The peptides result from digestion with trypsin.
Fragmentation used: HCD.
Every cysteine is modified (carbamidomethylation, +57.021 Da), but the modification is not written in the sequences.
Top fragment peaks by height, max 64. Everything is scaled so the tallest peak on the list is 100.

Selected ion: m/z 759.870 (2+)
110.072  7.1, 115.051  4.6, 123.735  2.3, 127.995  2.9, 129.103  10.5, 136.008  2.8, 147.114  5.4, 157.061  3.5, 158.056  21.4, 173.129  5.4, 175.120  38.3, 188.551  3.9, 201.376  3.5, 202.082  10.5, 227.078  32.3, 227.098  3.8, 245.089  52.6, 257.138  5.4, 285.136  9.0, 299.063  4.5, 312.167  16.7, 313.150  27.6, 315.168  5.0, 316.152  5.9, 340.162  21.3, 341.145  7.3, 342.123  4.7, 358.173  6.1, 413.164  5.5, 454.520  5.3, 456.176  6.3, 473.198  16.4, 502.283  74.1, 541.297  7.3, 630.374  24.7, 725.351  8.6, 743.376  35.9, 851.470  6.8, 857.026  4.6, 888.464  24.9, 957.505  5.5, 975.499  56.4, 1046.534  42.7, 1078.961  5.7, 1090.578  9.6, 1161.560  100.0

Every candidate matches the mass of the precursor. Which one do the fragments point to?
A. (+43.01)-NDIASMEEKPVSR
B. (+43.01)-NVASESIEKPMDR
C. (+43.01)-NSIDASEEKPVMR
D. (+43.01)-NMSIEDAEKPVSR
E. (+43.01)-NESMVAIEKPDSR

C, that is, (+43.01)-NSIDASEEKPVMR. A count of matched b and y ions gives 3 for A, 4 for B, 11 for C, 2 for D and 2 for E.

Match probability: 99%
Peak annotations:
b(1)+: 158.056
y(1)+: 175.120
b(2)-H2O+: 227.078
b(2)+: 245.089
SID internal: 316.152
b(3)-H2O+: 340.162
b(3)-NH3+: 341.145
b(3)+: 358.173
b(4)-NH3+: 456.176
b(4)+: 473.198
y(4)+: 502.283
y(5)+: 630.374
y(7)+: 888.464
y(8)+: 975.499
y(9)+: 1046.534
y(10)+: 1161.560